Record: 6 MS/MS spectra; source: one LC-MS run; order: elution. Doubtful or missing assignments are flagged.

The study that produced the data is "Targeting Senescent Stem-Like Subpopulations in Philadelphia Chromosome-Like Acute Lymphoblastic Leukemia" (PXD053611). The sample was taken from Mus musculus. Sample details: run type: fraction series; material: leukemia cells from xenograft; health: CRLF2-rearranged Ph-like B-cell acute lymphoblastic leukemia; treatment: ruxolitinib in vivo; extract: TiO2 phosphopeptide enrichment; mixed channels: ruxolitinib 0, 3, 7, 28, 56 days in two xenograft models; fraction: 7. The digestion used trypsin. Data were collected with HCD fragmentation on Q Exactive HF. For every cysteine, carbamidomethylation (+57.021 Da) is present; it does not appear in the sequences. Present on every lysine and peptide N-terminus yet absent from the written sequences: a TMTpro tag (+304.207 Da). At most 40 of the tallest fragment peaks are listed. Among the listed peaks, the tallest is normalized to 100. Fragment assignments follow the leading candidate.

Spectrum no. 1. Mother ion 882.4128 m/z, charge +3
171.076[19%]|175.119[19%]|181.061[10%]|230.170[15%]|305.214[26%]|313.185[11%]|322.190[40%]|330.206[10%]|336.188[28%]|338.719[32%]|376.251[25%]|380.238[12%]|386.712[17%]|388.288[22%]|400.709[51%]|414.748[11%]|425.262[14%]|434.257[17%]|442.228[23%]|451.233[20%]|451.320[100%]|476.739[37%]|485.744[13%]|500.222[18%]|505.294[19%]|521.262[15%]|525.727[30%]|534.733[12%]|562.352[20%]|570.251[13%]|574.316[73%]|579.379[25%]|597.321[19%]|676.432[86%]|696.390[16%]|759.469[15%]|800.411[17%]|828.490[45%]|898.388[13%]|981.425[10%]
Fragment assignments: 451.320: y1; 579.379: y2; 676.432: y3; 338.719: y3(2+); 376.251: b1; 505.294: b2; 898.388: b5; 562.352: y2-NH3; 330.206: y3-NH3(2+); 759.469: y4-H3PO4; 380.238: y4-H3PO4(2+); 574.316: b3-H3PO4; 800.411: b5-H3PO4; 981.425: b6-H2O; 305.214: cleaved tag
Candidate: AES[Phospho]PETSAVESTQST[Phospho]PQK
Confidence in the match: low, 45%
Competing matches: AES[Phospho]PETS[Phospho]AVESTQSTPQK - very low, 35%; none of these - very low, 20%
Protein's organism: Mus musculus | Precursor neutral mass: 2644.217 Da

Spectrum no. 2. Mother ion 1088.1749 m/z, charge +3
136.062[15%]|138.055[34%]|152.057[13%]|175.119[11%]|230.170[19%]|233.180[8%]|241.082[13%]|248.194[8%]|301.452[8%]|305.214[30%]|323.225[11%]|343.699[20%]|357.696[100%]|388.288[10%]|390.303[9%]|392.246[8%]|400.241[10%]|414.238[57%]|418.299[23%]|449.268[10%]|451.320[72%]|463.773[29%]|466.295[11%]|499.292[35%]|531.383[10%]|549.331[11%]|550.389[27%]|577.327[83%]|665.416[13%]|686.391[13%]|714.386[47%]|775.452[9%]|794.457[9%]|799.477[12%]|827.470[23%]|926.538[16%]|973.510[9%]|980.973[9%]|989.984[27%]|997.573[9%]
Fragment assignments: no ion series assigned
Candidate: unidentified
Precursor neutral mass: 3261.503 Da

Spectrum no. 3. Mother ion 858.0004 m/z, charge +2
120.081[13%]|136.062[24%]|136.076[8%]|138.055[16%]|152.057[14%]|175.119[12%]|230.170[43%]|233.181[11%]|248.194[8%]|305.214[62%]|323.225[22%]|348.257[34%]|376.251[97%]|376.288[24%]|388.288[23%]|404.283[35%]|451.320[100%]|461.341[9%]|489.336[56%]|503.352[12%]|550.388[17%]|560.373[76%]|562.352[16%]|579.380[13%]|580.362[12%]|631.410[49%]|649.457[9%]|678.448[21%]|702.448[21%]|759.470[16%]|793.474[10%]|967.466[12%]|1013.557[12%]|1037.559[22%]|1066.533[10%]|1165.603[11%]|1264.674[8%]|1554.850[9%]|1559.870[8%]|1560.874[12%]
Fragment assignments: 451.320: y1; 550.388: y2; 649.457: y3; 404.283: b1; 503.352: b2; 560.373: b3; 967.466: b6; 1066.533: b7; 1165.603: b8; 1264.674: b9; 376.288: a1; 305.214: cleaved tag
Candidate: VVGCSCVVVK
Confidence in the match: fairly high, 85%
Competing matches: none of these - very low, 15%
Modifications: only the fixed ones | Error: +5.6 ppm | Cleavages seen: 7 of 9 | Protein's organism: Mus musculus | Precursor neutral mass: 1713.986 Da | Order not fixed by the main ion series: C4-C6

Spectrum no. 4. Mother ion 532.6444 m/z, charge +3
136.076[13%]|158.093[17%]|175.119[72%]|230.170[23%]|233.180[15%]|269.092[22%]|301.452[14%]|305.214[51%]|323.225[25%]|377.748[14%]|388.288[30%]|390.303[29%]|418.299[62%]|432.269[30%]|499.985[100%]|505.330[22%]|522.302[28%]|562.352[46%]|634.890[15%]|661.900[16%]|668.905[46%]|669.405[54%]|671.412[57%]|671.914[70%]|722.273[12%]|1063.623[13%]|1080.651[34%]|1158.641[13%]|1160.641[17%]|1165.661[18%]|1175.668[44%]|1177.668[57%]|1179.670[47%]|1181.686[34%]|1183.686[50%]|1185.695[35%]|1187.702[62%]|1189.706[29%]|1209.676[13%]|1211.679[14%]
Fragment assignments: 175.119: y1; 377.748: y3(2+); 418.299: b1; 505.330: b2; 562.352: b3; 158.093: y1-NH3; 1080.651: y7-H3PO4; 390.303: a1; 499.985: prec-H3PO4(3+); 305.214: cleaved tag
Candidate: LSGLS[Phospho]FKR
Confidence in the match: medium, 70%
Competing matches: none of these - very low, 30%
Precursor neutral mass: 1594.911 Da

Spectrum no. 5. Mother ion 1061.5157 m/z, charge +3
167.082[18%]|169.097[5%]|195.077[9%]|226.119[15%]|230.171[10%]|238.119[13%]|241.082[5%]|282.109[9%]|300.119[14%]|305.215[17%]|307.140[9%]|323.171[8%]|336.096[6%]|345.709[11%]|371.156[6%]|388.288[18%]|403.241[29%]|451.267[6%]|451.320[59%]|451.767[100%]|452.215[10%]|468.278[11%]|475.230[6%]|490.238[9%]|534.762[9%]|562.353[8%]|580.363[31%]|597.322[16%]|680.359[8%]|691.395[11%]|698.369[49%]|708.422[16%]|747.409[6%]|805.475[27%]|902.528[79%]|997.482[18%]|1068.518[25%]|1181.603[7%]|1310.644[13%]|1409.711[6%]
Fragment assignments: no ion series assigned
Candidate: unidentified
Precursor neutral mass: 3181.525 Da

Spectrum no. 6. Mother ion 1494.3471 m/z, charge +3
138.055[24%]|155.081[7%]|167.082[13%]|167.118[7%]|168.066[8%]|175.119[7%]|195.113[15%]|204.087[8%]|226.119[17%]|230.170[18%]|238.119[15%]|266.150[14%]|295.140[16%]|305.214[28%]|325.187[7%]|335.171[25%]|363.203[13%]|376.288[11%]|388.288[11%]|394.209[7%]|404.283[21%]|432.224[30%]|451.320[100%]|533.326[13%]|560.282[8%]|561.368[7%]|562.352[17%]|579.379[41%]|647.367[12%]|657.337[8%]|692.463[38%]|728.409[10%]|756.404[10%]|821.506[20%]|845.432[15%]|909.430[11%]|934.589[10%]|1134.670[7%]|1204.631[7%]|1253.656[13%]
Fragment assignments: no ion series assigned
Candidate: not identified
Precursor neutral mass: 4480.019 Da